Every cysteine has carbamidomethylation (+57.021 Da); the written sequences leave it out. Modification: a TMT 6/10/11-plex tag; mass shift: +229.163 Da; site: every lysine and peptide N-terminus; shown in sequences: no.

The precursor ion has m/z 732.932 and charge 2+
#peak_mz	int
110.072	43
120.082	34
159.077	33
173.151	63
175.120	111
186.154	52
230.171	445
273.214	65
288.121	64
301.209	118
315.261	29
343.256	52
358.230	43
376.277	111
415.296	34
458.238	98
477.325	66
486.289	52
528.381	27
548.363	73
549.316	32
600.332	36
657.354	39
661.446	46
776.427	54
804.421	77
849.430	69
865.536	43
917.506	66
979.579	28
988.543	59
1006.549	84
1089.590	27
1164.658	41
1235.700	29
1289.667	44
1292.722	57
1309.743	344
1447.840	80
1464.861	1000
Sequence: AGQNGFLATK, probability 99%
Mods: only the fixed ones; Formula: C60[13C]8H111N15[15N]2O18; Intensity explained: 65%; Bonds covered: 9 of 9; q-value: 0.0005; Protein's organism: Cupriavidus necator; Neutral mass: 1463.849 Da; Order not shown by the fragments: none
Identified fragments: 120.08 (immonium F), 230.17 (tag ion), 273.21 (a1), 301.21 (b1), 358.23 (b2), 376.28 (y1), 477.33 (y2), 486.29 (b3), 548.36 (y3), 600.33 (b4), 657.35 (b5), 661.45 (y4), 776.43 (a6), 804.42 (b6), 865.54 (y6), 917.51 (b7), 979.58 (y7), 988.54 (b8), 1089.59 (b9), 1164.66 (y9), 1464.86 (p)

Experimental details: The sample comes from Cupriavidus necator H16. Recorded for this sample: strain: H16; material: cells. The peptides come from proteins digested with trypsin. These spectra were measured on Q Exactive. Processing: isotope clusters collapsed and converted to charge 1; other peaks left as measured.